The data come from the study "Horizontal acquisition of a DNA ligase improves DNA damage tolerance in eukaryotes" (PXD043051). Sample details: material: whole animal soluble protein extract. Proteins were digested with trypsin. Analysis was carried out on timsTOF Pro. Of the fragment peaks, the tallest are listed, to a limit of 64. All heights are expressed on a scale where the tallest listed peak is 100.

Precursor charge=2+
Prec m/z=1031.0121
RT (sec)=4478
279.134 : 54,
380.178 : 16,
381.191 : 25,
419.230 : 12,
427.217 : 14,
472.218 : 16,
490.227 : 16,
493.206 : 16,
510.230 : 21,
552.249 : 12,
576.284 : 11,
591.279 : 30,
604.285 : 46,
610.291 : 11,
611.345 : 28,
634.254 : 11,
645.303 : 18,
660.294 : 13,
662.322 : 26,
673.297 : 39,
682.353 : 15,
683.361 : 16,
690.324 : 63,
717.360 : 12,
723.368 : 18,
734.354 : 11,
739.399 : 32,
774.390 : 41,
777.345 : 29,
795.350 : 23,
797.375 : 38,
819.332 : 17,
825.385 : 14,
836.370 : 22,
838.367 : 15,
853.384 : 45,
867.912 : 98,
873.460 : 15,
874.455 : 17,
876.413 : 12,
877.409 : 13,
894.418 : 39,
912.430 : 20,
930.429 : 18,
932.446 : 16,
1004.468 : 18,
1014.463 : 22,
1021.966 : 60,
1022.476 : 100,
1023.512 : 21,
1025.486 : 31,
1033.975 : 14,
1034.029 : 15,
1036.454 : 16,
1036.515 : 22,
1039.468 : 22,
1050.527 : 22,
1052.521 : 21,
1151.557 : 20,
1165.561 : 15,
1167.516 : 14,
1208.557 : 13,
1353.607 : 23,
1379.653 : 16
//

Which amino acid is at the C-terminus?
R, that is, arginine.

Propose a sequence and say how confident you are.
KYYNLDIDYVGIWNER
Confidence: very high

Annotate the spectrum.
- p-NH3(2+), 1022.476
- y11(2+), 690.324
- y4, 604.285
- y6, 774.390
- b6, 797.375
- b8, 1025.486
- y8, 1036.515
- y9, 1151.557
- y11, 1379.653
- y7, 873.460
- b5, 682.353
- y14-H2O(2+), 876.413
- b4-NH3, 552.249
- y5, 717.360
- y9(2+), 576.284